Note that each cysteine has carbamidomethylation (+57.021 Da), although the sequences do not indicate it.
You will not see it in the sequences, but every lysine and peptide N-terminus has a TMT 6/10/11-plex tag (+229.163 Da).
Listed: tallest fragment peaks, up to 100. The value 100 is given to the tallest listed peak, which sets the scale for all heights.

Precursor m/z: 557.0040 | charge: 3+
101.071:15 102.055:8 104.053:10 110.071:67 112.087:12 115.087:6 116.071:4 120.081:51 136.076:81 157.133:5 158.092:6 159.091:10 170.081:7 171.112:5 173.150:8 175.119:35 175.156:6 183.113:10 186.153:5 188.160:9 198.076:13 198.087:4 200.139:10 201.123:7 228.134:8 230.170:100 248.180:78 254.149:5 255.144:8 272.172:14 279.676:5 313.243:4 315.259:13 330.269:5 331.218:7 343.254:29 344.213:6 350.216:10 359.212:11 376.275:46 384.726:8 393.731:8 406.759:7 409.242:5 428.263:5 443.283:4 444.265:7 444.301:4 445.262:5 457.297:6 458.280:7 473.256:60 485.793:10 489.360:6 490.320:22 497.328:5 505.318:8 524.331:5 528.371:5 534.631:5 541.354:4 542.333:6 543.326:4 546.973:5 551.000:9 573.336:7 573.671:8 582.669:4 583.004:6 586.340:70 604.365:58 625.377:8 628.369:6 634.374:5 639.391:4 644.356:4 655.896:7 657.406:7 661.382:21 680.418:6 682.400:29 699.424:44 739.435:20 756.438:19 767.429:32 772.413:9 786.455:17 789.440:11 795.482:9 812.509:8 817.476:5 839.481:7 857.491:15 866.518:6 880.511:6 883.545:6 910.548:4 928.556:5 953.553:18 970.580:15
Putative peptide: ENIISALGTIRPR, probability 99%
Chemical formula: C70[13C]4H130N21[15N]O21; Calculated monoisotopic mass: 1667.9885 Da; Error: +1.0 ppm; Intensity explained: 41%; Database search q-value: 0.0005; Protein match: Collagen type VI alpha 3 chain (COL6A3, A0A669BIT2); Observed mass: 1667.990 Da; Residues the ladder does not order: G8-T9, I10-R11
Assignments: 102.055 (immonium E), 112.087 (immonium R-17), 158.092 (y1-17), 175.119 (y1), 230.170 (whole tag), 255.144 (y2-17), 272.172 (y2), 331.218 (a1), 350.216 (y6^2), 359.212 (b1), 406.759 (y7^2), 428.263 (internal GTIR), 445.262 (a2), 473.256 (b2), 485.793 (y9^2), 524.331 (y4-17), 541.354 (y4), 542.333 (y10^2), 551.000 (prec-18^3), 586.340 (b3), 625.377 (y5-17), 655.896 (y12^2), 682.400 (b4-17), 699.424 (b4), 739.435 (b12-17^2), 786.455 (b5), 795.482 (y7-17), 812.509 (y7), 839.481 (b6-18), 857.491 (b6), 866.518 (y8-17), 883.545 (y8), 953.553 (b7-17), 970.580 (b7)

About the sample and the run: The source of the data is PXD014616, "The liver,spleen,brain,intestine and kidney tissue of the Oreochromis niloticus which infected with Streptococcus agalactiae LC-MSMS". Organism of origin: Oreochromis niloticus niloticus. Sample details: fraction: 10. The proteins were cleaved with trypsin. Measured on Q Exactive (HCD).